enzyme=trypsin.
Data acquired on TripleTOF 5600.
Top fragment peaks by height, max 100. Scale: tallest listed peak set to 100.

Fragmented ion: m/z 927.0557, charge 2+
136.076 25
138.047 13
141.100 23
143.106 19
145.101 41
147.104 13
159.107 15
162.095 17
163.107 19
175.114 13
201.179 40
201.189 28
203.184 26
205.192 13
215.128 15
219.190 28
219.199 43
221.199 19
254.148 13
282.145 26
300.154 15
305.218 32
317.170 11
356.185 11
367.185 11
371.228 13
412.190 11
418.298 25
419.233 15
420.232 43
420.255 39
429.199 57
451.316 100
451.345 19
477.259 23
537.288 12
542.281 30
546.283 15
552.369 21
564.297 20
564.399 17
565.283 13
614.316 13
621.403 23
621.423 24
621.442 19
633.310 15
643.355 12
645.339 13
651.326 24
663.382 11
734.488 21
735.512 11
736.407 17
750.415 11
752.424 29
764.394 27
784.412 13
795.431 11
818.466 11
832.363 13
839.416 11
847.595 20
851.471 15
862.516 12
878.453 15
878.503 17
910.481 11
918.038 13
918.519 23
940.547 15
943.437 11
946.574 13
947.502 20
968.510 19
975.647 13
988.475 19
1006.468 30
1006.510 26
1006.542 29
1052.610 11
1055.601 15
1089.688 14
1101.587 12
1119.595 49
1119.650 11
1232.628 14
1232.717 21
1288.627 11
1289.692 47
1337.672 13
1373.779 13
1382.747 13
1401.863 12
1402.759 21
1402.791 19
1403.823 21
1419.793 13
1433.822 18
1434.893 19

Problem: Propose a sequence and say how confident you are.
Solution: [iTRAQ8plex]-DGSSINQLLGIK[iTRAQ8plex]
How sure: 0.99

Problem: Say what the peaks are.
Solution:
| m/z | ion |
|---|---|
| 420.232 | b1 |
| 451.316 | y1 |
| 477.259 | b2 |
| 546.283 | b3-H2O |
| 564.297 | b3 |
| 564.399 | y2 |
| 621.423 | y3 |
| 633.310 | b4-H2O |
| 651.326 | b4 |
| 736.407 | a5 |
| 764.394 | b5 |
| 847.595 | y5 |
| 878.453 | b6 |
| 918.038 | parent-H2O^2 |
| 975.647 | y6 |
| 1006.510 | b7 |
| 1089.688 | y7 |
| 1101.587 | b8-H2O |
| 1119.595 | b8 |
| 1289.692 | b10 |
| 1402.791 | b11 |

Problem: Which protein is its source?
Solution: Uncharacterized protein (Ahy_A07g034874, A0A445CCY4), residues 273 to 284 (not unique: other genes encoding it, 4).

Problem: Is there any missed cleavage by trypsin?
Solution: No missed sites.

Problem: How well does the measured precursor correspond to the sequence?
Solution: The m/z should be 927.0512 in theory, so the error is +4.8 ppm.